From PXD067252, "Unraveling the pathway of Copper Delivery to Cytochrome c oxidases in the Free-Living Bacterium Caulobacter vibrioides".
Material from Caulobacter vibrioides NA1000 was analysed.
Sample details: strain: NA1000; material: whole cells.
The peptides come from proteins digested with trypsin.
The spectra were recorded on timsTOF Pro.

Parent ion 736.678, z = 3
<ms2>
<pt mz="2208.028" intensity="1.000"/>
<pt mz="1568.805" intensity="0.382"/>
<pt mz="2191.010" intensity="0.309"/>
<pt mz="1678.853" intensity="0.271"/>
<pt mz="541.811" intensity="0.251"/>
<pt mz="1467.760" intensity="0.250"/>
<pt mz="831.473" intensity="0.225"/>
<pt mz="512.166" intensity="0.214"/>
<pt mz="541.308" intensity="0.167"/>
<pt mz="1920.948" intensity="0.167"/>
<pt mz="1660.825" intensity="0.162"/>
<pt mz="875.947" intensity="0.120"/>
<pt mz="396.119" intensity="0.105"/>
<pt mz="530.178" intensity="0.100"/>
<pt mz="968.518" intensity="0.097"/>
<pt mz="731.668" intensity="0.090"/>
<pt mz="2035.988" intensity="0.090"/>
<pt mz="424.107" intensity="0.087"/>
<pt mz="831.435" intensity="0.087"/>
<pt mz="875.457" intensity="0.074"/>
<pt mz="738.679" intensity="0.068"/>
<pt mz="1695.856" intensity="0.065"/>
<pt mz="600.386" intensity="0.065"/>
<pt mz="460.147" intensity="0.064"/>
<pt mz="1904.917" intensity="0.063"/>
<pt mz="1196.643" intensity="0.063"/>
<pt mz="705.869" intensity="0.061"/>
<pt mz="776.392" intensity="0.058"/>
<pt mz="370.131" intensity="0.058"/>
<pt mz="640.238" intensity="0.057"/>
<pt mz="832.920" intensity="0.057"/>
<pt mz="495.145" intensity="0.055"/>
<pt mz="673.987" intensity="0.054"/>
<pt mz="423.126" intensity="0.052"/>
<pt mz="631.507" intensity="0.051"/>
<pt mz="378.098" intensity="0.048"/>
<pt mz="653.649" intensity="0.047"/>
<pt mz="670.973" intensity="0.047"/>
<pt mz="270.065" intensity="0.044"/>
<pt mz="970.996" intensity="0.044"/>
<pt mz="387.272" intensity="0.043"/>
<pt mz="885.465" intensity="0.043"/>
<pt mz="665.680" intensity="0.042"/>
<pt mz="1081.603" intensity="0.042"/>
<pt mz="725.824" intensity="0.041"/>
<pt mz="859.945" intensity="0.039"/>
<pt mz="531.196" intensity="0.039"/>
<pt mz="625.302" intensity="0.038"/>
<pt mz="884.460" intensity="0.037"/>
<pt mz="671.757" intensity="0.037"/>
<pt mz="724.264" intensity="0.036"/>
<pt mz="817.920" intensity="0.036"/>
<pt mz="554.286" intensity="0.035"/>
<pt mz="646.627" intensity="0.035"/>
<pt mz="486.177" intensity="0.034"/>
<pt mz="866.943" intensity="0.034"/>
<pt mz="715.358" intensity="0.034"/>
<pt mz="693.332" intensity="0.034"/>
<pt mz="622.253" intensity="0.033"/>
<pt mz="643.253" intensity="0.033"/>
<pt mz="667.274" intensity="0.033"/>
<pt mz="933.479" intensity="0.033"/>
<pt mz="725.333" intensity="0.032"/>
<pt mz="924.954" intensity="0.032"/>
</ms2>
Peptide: DGD[Dehydrated]GNAQTGDVDLHGSSNVLVR
Estimated confidence: about even
Other contenders: D[Dehydrated]GDGNAQTGDVDLHGSSNVLVR [about even]
The doubt is over which residue is modified.
Assigned peaks under the best match: y3 at 387.272, b5-H2O at 423.126, b5-NH3 at 424.107, b6-NH3 at 495.145, b6 at 512.166, y10++ at 541.308, y5 at 600.386, b7 at 640.238, y13++ at 705.869, b8-NH3 at 724.264, y15-NH3++ at 776.392, y8 at 831.473, y17-H2O++ at 875.457, y17-NH3++ at 875.947, y17++ at 884.460, y9 at 968.518, y10 at 1081.603, y11 at 1196.643, y14 at 1467.760, y15 at 1568.805, y16-H2O at 1678.853, y19-H2O at 1920.948, y20 at 2035.988, precursor at 2208.028